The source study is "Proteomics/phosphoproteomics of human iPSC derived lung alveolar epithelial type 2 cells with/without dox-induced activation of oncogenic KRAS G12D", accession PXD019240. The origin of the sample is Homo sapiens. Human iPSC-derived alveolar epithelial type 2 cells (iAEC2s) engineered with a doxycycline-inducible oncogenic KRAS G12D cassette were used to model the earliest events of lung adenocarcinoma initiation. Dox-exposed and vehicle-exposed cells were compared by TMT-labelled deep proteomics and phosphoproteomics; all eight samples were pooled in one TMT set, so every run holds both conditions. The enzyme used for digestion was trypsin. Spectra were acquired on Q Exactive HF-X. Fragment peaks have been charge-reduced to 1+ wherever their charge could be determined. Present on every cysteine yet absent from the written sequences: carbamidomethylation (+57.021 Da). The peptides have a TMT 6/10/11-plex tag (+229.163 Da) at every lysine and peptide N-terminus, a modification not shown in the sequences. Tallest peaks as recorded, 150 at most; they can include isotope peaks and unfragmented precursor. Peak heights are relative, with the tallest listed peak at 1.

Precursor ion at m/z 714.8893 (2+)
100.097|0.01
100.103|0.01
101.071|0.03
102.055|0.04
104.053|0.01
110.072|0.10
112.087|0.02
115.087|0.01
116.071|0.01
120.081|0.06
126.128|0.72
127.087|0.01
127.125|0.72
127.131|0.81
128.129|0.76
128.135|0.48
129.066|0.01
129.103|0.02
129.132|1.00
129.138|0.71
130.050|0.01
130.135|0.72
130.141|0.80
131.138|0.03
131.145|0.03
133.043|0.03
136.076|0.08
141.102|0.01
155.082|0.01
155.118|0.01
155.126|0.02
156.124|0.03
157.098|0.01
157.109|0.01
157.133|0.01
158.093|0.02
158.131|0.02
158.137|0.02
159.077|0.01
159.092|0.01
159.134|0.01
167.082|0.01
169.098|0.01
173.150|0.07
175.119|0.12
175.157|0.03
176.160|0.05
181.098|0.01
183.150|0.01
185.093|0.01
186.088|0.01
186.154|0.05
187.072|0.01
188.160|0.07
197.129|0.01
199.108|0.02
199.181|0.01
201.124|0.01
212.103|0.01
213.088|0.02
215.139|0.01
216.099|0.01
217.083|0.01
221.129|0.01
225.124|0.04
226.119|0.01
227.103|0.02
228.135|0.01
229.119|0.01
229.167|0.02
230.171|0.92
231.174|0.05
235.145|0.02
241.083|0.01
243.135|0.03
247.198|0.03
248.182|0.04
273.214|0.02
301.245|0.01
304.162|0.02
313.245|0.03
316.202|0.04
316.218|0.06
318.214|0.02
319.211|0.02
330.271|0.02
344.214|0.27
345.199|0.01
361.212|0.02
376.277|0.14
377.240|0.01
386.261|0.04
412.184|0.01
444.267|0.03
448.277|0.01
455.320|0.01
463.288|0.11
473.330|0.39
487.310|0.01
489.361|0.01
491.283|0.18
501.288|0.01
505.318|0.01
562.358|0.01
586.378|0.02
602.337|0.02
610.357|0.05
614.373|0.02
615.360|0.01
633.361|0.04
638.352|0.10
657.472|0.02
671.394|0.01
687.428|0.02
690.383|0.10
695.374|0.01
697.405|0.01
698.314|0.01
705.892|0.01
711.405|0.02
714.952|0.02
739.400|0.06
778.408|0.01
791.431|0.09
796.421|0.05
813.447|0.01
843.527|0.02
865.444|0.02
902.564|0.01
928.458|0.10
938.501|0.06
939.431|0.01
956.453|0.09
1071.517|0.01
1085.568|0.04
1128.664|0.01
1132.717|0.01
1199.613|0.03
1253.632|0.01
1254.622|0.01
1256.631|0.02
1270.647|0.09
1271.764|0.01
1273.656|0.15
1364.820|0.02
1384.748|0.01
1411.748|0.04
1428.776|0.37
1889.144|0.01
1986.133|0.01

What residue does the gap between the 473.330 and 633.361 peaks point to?
The gap equals 160.031 and corresponds to cysteine (C) with carbamidomethylation, which has a residue mass of 160.031.

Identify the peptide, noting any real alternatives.
NFFTGCPK (0.99)

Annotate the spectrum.
376.277: y1 +K
473.330: y2 +P
633.361: y3 +C
690.383: y4 +G
791.431: y5 +T
938.501: y6 +F
1085.568: y7 +F
344.214: b1 +N
491.283: b2 +F
638.352: b3 +F
739.400: b4 +T
796.421: b5 +G
956.453: b6 +C
455.320: y2-H2O
778.408: b5-H2O
939.431: b6-NH3
316.218: a1
463.288: a2
610.357: a3
711.405: a4
928.458: a6
705.892: precursor-H2O(2+)
1428.776: precursor
120.081: Imm-F
133.043: Imm-C(cam)
230.171: tag ion
126.128: reporter
127.125: reporter
127.131: reporter
128.129: reporter
128.135: reporter
129.132: reporter
129.138: reporter
130.135: reporter
130.141: reporter
131.138: reporter
131.145: reporter
231.174: tag ion iso1

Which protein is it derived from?
T-complex protein 1 subunit eta (CCT7, Q99832), residues 359 to 366.